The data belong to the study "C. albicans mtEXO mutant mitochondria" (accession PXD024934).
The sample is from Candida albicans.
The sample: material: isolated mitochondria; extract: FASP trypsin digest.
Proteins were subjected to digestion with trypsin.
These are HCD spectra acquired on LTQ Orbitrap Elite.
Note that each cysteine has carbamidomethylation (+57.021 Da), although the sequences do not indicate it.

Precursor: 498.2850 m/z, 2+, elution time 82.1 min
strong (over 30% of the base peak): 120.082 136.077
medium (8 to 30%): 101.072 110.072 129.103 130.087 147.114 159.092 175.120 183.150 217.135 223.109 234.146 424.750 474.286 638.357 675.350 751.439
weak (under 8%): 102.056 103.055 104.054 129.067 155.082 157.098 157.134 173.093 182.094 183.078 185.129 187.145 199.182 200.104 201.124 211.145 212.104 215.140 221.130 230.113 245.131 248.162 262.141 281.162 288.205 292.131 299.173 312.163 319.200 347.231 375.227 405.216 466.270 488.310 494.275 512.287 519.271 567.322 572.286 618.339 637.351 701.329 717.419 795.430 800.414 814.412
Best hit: FPIAGYLSK - secure, 99%
PTMs: none
Calculated mass: 994.5488 Da
Precursor mass error: +6.7 ppm
Matched intensity: 59%
Bond coverage: 7 of 8
Protein match: Dolichyl-diphosphooligosaccharide--protein glycosyltransferase subunit STT3 (STT3, Q5ALU8)
Location: 470-478
Organism: Candida albicans
Order taken from the database: G5-Y6
Peak labels:
y(1) 147.114
y(2) 234.146
y(3) 347.231
y(5) 567.322
y(6) 638.357
y(7) 751.439
y(8)^2 424.750
b(2) 245.131
y(1)-18 129.103
y(1)-17 130.087
a(2) 217.135
int AG-28 101.072
int AG 129.067
int IA-28 157.134
int PI-28 183.150
int IA 185.129
int LS 201.124
int PI 211.145
int AGY 292.131
int IAGY 405.216
imm F 120.082
imm Y 136.077